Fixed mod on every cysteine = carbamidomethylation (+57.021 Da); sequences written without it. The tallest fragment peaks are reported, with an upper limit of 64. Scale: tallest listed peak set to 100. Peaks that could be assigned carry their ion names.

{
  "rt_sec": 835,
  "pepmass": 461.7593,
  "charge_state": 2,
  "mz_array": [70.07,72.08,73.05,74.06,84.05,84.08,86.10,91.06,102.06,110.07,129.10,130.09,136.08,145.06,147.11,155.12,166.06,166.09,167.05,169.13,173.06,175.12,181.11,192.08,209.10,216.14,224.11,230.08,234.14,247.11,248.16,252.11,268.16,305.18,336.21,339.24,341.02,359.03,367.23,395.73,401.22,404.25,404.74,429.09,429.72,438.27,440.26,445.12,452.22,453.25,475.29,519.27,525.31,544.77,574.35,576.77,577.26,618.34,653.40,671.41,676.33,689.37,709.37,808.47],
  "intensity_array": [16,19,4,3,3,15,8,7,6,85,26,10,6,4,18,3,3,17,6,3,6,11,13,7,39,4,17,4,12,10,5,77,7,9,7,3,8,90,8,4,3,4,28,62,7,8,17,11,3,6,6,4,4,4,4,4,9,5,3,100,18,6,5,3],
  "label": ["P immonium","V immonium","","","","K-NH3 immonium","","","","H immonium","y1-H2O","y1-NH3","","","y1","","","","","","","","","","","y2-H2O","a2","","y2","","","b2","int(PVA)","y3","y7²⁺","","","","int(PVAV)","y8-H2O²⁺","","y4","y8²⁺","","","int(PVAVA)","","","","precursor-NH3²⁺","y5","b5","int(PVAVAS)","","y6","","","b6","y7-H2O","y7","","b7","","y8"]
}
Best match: (+43.01)-AHPVAVASK
Confidence: 0.99
Modified residues: carbamylation on the N-terminus | Theoretical neutral mass: 921.5032 Da | Explained intensity: 56% | Bond coverage: 8 of 8 | From protein: Methyl-CpG-binding domain protein 1 (MBD1, Q9UIS9) | Position in protein: 76-84 | Neutral mass: 921.504 Da | Residues whose order the peaks leave open: none

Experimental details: Source organism: Homo sapiens. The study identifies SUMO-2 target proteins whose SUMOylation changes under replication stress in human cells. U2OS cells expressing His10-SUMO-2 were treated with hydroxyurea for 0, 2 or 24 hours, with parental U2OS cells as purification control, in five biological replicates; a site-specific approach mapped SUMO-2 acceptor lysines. Sample conditions: strain: U2OS; treatment: hydroxyurea; time: 2 h; extract: His10-SUMO-2 conjugate purification (denaturing). The protease here was trypsin. Method used for fragmentation: HCD.